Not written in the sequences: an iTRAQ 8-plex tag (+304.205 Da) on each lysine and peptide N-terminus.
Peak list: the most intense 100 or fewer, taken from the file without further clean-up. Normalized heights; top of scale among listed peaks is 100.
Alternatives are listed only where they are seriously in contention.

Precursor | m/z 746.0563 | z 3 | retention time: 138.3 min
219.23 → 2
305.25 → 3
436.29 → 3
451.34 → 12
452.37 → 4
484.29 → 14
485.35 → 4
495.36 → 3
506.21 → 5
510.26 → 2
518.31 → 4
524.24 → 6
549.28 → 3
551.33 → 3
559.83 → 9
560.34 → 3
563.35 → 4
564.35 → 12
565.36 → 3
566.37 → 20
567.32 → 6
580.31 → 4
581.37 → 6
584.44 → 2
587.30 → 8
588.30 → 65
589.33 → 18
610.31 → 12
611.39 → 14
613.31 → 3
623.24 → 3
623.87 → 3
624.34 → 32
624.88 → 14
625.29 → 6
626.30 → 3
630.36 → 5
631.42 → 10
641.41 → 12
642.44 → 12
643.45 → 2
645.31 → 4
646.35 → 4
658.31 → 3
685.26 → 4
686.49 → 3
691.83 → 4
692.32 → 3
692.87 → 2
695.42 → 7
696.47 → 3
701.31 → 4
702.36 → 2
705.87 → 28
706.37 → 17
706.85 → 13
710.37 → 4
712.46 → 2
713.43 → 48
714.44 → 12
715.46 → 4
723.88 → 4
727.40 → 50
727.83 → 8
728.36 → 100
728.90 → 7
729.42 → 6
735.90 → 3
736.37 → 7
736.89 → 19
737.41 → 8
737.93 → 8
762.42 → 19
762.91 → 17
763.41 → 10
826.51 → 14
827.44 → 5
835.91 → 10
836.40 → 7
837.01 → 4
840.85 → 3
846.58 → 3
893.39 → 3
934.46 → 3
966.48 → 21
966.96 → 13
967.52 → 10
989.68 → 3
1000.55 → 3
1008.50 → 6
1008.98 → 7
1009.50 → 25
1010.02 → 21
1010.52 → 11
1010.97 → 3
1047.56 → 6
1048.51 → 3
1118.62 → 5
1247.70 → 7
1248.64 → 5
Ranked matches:
* MGAPESGLAEYLFDK | near certain, 99%
Chemical formula: C87[13C]14H158N22[15N]2O30S; Calculated mass: 2235.1707 Da; Bond coverage: 10 of 14; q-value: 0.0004; Protein: Ferritin heavy chain (FTH1, P02794); Position in protein: 159-173; Protein's organism: Homo sapiens; Observed mass: 2235.147 Da; Order taken from the database: G2-A3, P4-E5, S6-G7, A9-E10
Marked peaks: b1 = 436.29 | y1 = 451.34 | y1 iso1 = 452.37 | b9++ or y6++ = 559.83 | b3 = 564.35 | b3 iso1 = 565.36 | y2 = 566.37 | y2 iso1 = 567.32 | b10++ = 624.34 | y3-H2O = 695.42 | b11++ = 705.87 | y3 = 713.43 | y3 iso1 = 714.44 | y10++ = 723.88 | b12++ or a5 = 762.42 | y4 = 826.51 | y4 iso1 = 827.44 | b13++ = 835.91 | b7 = 934.46 | y5 = 989.68 | b8 = 1047.56 | b8 iso1 = 1048.51 | b10 = 1247.70 | b10 iso1 = 1248.64

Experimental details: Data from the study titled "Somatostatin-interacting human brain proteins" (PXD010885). Species: Homo sapiens. Affinity capture interactome study identifying human brain proteins that bind somatostatin. Biotinylated SST28, SST14 and a truncated control peptide (SST14Δ7–10) were used as baits on streptavidin beads with frontal lobe extracts from three non-dementia brains; eluates were iTRAQ 8-plex labelled and pooled for relative quantitation. Experimental condition: material: brain frontal lobe extract; clinical group: non-dementia postmortem; extract: streptavidin affinity capture eluate with biotinylated somatostatin peptide baits; mixed baits: SST28, SST14, SST14Δ7–10 control. The proteins underwent trypsin digestion. Acquired on Orbitrap Fusion ETD with CID. Expect fragment mass errors of up to 0.5 m/z.